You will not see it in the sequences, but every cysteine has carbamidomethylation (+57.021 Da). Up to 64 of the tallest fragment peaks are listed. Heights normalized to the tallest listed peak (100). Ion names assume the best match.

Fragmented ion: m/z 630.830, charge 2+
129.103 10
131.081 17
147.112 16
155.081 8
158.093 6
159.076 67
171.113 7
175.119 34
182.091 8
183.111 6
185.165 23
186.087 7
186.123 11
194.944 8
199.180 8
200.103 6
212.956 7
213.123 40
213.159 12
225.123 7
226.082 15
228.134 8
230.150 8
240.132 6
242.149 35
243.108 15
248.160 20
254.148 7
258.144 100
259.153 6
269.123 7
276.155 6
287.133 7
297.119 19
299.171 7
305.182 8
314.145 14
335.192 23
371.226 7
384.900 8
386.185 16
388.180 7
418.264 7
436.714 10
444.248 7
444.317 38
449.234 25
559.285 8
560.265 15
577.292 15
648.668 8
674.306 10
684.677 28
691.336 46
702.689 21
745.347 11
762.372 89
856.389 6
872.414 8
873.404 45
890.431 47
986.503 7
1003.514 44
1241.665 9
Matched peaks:
147.112 y1 +K
248.160 y2 +T
335.192 y3 +S
449.234 y4 +N
577.292 y5 +Q
691.336 y6 +N
762.372 y7 +A
890.431 y8 +Q
1003.514 y9 +L
159.076 b2 +SA
258.144 b3 +V
371.226 b4 +L
129.103 y1-H2O
559.285 y5-H2O
560.265 y5-NH3
674.306 y6-NH3
745.347 y7-NH3
872.414 y8-H2O
873.404 y8-NH3
436.714 y8-H2O++
240.132 b3-H2O
131.081 a2
230.150 a3
158.093 int. AN-CO
171.113 int. AV
185.165 int. VL-CO
186.087 int. AN
200.103 int. QA
213.159 int. VL
242.149 int. LQ
243.108 int. NQ
314.145 int. QAN
Potential peptides:
* SAVLQANQNSTK (confident)
Explained intensity: 67%
Species: Mytilus galloprovincialis
Neutral mass: 1259.645 Da

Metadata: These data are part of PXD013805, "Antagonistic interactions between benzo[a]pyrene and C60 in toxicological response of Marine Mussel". The sample was sourced from Mytilus galloprovincialis. Conditions of this sample: material: digestive gland. Digested with trypsin. What were the spectra measured on? LTQ Orbitrap Velos.